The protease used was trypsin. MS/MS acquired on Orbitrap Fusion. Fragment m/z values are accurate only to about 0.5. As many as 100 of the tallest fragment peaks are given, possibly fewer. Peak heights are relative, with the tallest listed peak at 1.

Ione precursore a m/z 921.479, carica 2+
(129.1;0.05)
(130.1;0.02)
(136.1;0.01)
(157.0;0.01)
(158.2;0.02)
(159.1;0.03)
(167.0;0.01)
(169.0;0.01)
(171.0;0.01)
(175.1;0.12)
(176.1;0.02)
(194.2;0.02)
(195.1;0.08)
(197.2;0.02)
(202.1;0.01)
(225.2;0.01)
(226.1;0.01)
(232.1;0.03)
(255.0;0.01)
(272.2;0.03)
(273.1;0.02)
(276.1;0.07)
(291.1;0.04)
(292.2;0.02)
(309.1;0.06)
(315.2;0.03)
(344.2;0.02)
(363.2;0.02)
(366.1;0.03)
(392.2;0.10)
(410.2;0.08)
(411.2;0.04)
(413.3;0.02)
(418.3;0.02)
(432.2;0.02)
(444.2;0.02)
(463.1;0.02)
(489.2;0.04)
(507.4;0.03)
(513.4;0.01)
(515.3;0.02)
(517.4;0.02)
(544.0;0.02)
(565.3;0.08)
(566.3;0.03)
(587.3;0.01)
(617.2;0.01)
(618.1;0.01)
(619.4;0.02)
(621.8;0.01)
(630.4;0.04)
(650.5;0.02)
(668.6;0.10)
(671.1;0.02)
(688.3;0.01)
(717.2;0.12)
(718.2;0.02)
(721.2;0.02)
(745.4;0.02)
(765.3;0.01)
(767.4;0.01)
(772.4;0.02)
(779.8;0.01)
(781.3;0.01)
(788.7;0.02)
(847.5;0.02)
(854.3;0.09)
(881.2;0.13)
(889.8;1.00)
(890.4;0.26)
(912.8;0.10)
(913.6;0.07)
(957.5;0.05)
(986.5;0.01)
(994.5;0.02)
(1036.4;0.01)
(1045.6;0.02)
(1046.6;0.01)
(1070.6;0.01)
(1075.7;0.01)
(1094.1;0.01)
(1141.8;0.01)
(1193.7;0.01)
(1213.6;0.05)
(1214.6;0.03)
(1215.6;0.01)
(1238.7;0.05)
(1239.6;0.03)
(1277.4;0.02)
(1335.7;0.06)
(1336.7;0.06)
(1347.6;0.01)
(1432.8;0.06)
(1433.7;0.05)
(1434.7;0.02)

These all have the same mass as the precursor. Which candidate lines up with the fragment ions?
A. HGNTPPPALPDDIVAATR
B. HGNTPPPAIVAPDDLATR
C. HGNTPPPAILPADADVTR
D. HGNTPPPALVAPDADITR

Which one? A, HGNTPPPALPDDIVAATR. b and y ions that find a matching peak: 21 for A, 17 for B, 17 for C and 17 for D.

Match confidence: near certain
Fragment assignments:
175.1	y1
195.1	b2
276.1	y2
291.1	b3-18
309.1	b3
392.2	b4-18
410.2	b4
489.2	b5-18
507.4	b5
630.4	y6
668.6	y13^2
717.2	y14^2
745.4	y7
957.5	y9
1238.7	y12
1239.6	y12 M+1
1335.7	y13
1336.7	y13 M+1
1432.8	y14
1433.7	y14 M+1